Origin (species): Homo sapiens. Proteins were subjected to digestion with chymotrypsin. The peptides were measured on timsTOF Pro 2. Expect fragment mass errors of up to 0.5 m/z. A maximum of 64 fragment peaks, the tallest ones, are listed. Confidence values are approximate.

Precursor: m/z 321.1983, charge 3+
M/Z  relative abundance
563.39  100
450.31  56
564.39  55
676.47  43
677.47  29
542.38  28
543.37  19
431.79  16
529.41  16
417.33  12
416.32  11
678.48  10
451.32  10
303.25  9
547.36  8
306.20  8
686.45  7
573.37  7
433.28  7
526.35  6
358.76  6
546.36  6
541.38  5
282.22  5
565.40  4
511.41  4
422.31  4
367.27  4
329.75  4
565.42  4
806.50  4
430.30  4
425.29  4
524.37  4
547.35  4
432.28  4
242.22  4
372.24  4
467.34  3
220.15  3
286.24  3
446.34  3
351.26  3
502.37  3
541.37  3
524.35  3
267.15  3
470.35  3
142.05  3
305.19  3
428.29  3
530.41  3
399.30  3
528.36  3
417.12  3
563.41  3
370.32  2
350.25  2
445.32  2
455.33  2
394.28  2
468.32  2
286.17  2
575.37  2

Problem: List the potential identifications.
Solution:
  VGEIIKRF [confident]

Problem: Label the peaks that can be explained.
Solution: b3 = 286.24 | b4 = 399.30 | y7^2 = 431.79 | y3 = 450.31 | y3 13C = 451.32 | y4 = 563.39 | y5 = 676.47